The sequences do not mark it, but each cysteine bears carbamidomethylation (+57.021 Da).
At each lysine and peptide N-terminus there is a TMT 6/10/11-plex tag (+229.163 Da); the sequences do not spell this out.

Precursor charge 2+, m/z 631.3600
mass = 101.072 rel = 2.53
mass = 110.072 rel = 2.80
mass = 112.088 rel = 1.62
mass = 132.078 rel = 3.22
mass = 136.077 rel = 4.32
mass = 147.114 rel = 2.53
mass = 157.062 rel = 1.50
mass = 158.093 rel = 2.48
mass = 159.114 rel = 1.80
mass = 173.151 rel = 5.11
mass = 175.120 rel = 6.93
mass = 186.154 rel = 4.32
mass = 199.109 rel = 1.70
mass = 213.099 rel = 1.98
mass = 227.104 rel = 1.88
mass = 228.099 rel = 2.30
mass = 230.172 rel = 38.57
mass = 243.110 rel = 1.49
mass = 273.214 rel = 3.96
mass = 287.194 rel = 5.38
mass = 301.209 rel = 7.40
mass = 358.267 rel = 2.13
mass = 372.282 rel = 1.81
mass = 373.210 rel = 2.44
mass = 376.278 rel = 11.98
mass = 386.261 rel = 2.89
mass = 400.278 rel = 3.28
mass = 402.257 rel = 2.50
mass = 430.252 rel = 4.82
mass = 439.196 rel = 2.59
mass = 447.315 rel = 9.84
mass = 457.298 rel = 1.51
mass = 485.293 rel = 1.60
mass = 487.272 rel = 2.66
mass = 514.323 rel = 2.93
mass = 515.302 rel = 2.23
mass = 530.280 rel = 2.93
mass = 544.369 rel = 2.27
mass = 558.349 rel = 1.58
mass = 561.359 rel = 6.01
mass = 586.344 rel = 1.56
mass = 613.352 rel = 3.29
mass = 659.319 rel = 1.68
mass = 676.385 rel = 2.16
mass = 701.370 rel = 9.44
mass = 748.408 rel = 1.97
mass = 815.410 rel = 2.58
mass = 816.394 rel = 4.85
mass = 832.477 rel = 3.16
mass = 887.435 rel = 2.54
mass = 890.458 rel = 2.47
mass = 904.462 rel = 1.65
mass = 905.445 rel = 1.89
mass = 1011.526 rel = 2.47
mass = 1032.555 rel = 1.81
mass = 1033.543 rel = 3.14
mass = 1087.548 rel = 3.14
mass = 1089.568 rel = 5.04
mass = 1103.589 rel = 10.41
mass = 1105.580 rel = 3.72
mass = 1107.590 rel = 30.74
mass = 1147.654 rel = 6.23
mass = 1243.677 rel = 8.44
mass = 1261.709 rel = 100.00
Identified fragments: cleaved tag at 230.172; a1 at 273.214; b1 at 301.209; y1-H2O at 358.267; y1 at 376.278; a2 at 402.257; b2 at 430.252; y2 at 447.315; b3 at 487.272; a4 at 558.349; y3 at 561.359; b4 at 586.344; y4 at 676.385; b5 at 701.370; b6 at 815.410; y6 at 832.477
Match: AEGVDNAK (firm)
PTMs: only the fixed ones | Precursor mass error: -2.0 ppm | Explained intensity: 29% | Protein match: Phasin (phaP1, Q0KBV4) | Protein's organism: Cupriavidus necator | Cleavage: one end was not made by the enzyme

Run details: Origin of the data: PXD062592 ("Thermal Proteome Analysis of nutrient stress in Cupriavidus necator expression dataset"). Organism(s): Cupriavidus necator H16. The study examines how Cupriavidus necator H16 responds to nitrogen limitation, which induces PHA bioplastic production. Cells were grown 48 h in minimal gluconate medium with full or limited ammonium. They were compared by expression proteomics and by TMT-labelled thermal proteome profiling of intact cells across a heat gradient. Sample conditions: strain: H16; material: cells. Proteins were digested with trypsin. The instrument used was Q Exactive. Note that fragments of known charge are reported as if singly charged.